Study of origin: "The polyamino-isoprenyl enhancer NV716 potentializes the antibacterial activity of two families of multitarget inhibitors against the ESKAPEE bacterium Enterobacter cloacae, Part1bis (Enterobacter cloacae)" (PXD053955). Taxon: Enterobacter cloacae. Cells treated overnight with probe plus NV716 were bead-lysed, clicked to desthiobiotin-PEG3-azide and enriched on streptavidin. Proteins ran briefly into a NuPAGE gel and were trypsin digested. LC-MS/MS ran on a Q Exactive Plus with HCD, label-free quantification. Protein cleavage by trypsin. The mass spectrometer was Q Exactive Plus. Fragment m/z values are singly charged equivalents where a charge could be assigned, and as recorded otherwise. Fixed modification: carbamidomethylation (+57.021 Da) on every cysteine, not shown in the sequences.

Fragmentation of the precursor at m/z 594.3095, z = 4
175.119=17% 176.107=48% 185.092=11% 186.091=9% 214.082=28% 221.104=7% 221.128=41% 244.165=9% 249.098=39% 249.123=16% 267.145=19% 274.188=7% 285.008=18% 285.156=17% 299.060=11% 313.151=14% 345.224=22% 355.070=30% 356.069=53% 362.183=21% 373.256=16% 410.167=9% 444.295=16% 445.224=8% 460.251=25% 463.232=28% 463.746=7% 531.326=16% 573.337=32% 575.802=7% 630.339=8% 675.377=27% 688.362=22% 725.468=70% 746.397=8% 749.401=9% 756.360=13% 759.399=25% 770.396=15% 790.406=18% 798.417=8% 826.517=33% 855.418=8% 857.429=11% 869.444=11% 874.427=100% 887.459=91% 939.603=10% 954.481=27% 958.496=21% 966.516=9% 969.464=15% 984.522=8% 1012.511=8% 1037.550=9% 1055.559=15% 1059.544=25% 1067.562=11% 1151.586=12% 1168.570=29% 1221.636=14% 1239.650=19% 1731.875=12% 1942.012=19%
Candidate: FTPSPLHDGLHLTAPDGSSAVVR (prob. 99%)
Chemical formula: C105H164N30O33; Theoretical neutral mass: 2373.2077 Da; Mass error: +0.5 ppm; Backbone bonds with an ion: 13 of 22; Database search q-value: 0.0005; Observed mass: 2373.209 Da; Order not shown by the fragments: F1-T2, P3-S4, P5-L6, H7-L12, G17-S18
Ions assigned:
- y1, 175.119
- y2, 274.188
- y3, 373.256
- y4, 444.295
- y5, 531.326
- y7, 675.377
- y8, 790.406
- y9, 887.459
- y10, 958.496
- y11, 1059.544
- y17, 1731.875
- y19, 1942.012
- b2, 249.123
- y9-H2O, 869.444
- a2, 221.128
- int. PLHD, 463.232